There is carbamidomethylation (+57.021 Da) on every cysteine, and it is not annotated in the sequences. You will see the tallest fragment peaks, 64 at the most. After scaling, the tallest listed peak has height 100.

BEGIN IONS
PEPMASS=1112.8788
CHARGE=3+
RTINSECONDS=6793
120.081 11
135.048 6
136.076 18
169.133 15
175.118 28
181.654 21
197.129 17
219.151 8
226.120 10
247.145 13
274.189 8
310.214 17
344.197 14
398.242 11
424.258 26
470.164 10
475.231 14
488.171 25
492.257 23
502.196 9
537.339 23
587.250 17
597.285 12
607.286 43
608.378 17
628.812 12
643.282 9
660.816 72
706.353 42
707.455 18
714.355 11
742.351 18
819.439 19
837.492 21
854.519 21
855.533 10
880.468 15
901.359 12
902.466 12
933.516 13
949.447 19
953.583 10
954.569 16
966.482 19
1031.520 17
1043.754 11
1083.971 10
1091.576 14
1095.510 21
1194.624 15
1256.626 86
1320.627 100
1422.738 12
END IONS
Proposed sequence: VFPVLNLAVGGSGGGDPATGSYPQEM[+15.9949]LVDW[+31.9898]VR
P(correct): 0.40
Observed mass: 3335.615 Da
What each peak is: 120.081 (Imm-F), 136.076 (Imm-Y), 169.133 (internal PV-CO), 175.118 (y1), 197.129 (internal PV), 219.151 (a2), 226.120 (internal PQ), 247.145 (b2), 274.189 (y2), 310.214 (internal PVL), 344.197 (b3), 398.242 (internal NLAV), 424.258 (internal PVLN), 475.231 (y3-NH3), 492.257 (y3), 502.196 (internal PQEM[+15.9949]), 537.339 (internal PVLNL), 607.286 (y4), 608.378 (internal PVLNLA), 660.816 (y10(2+)), 706.353 (y5), 714.355 (internal PQEM[+15.9949]LV), 742.351 (y11(2+)), 819.439 (y6), 837.492 (b8-NH3), 854.519 (b8), 949.447 (y7-NH3), 953.583 (b9), 966.482 (y7), 1031.520 (y8-CH4SO), 1095.510 (y8), 1256.626 (y10-CH4SO), 1320.627 (y10), 1422.738 (b16-H2O)

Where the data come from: The biological source of the sample is Mycobacterium tuberculosis H37Rv. The protease used was trypsin. Acquisition was done on Orbitrap Eclipse.